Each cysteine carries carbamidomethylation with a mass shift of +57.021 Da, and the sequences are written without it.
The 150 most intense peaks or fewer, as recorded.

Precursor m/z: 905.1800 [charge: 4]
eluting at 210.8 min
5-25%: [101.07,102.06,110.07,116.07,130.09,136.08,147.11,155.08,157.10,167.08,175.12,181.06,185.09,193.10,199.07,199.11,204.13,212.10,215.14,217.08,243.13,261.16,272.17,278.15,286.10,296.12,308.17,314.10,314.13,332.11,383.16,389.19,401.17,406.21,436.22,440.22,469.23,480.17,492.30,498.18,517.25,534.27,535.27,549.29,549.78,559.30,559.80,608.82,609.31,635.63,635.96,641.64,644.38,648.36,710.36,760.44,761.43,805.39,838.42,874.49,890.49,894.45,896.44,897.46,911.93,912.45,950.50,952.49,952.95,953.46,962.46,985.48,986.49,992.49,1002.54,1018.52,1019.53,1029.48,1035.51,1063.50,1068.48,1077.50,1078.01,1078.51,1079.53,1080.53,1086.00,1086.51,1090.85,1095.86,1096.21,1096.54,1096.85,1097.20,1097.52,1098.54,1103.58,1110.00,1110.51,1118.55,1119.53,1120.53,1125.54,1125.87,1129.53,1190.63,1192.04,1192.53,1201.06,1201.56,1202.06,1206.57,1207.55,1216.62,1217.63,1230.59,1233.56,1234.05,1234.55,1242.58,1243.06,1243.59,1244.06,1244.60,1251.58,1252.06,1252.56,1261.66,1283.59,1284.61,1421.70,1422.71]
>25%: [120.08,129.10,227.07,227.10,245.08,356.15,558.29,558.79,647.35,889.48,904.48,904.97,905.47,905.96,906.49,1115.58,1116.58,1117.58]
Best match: EDSPSESTGNGPPHLAHPNLDTFTPEELLQQMK at M+1 [favoured, 75%] or EDSPSESTGN[Deamidated]GPPHLAHPNLDTFTPEELLQQMK [outside chance, 15%]
Species: Homo sapiens
Observed mass: 3616.691 Da (M+1 peak)
Labelled peaks (top candidate): 147.11 [y1 +K], 278.15 [y2 +M], 406.21 [y3 +Q], 534.27 [y4 +Q], 647.35 [y5 +L], 760.44 [y6 +L], 889.48 [y7 +E], 1018.52 [y8 +E], 1115.58 [y9 +P], 558.29 [y9(2+)], 1216.62 [y10 +T], 608.82 [y10(2+)], 952.49 [y16(2+)], 1095.86 [y30(3+)], 245.08 [b2 +ED], 332.11 [b3 +S], 129.10 [y1-18], 130.09 [y1-17], 389.19 [y3-17], 517.25 [y4-17], 1098.54 [y9-17], 549.29 [y9-18(2+)], 549.78 [y9-17(2+)], 838.42 [y14-17(2+)], 227.07 [b2-18], 314.10 [b3-18], 498.18 [b5-18], 1192.04 [b23-18(2+)], 1192.53 [b23-17(2+)], 1243.06 [b24-17(2+)], 102.06 [a1], 217.08 [a2], 155.08 [internal GP], 157.10 [internal SP-28], 167.08 [internal SP-18], 185.09 [internal SP], 199.11 [internal TP], 212.10 [internal PN], 215.14 [internal EL-28], 227.10 [internal PE], 243.13 [internal EL], 296.12 [internal PSE-18], 314.13 [internal PSE], 356.15 [internal PEE], 401.17 [internal SPSE], 440.22 [internal PNLD], 469.23 [internal PEEL], 101.07 [Imm-Q], 110.07 [Imm-H], 120.08 [Imm-F], 535.27 [y4 iso1], 558.79 [y9(2+) iso1], 559.30 [y9(2+) iso2], 559.80 [y9(2+) iso3], 609.31 [y10(2+) iso1], 648.36 [y5 iso1], 890.49 [y7 iso1], 1019.53 [y8 iso1], 1096.21 [y30(3+) iso1], 1096.54 [y30(3+) iso2], 1116.58 [y9 iso1], 1117.58 [y9 iso2], 1217.63 [y10 iso1]

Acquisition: This sample is of Homo sapiens origin. Conditions of this sample: material: cells; extract: HLA class I bound peptides (immunoprecipitation); fraction: SCX fraction 2. Acquired with HCD fragmentation.